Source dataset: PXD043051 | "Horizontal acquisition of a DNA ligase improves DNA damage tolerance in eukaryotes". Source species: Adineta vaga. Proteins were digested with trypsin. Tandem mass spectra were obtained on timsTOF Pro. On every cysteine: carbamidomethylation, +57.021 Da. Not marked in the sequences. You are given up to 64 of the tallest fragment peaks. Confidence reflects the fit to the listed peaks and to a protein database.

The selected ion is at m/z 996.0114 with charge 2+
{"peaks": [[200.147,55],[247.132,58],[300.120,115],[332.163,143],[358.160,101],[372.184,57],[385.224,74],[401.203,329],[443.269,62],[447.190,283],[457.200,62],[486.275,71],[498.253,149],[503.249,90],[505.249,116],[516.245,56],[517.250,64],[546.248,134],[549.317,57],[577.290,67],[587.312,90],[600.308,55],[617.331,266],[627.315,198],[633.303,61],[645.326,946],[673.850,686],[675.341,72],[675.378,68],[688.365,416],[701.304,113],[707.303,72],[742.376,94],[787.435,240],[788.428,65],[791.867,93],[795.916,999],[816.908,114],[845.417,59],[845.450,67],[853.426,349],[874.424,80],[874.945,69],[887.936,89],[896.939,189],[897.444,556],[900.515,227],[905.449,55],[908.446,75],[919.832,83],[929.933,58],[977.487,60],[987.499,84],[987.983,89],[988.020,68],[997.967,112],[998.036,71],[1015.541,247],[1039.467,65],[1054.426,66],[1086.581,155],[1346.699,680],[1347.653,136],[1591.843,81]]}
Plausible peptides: no reliable match
Observed mass: 1990.008 Da